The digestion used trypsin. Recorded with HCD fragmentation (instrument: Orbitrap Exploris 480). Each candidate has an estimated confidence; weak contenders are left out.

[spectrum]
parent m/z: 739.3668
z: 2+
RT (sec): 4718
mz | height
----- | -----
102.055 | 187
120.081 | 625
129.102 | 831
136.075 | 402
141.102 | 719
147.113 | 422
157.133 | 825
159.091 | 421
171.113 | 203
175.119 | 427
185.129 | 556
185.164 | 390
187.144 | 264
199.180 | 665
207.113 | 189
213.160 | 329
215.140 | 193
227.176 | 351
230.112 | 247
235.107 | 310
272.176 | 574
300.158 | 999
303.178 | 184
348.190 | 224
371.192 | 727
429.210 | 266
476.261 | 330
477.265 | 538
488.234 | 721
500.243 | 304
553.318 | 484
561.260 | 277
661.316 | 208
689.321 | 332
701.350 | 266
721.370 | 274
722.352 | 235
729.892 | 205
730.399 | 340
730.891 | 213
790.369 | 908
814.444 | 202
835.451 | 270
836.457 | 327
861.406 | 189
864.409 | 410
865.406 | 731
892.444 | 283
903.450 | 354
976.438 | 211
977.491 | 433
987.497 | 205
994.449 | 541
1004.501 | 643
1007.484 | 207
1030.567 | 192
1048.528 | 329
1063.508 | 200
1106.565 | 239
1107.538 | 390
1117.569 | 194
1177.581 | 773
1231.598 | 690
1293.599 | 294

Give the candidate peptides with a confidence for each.
ALDALEGFKGDNID
Confidence in the match: 99%

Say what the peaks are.
b3	300.158
y7-H2O	790.369
a2	157.133
y8	865.406
b4	371.192
b12	1231.598
imm F	120.081
b2	185.129
y9	994.449
y10	1107.538
y12	1293.599
y9-H2O	976.438
y6	661.316
imm E	102.055

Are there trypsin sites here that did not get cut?
Missed cleavages: 1; C-terminal to K9.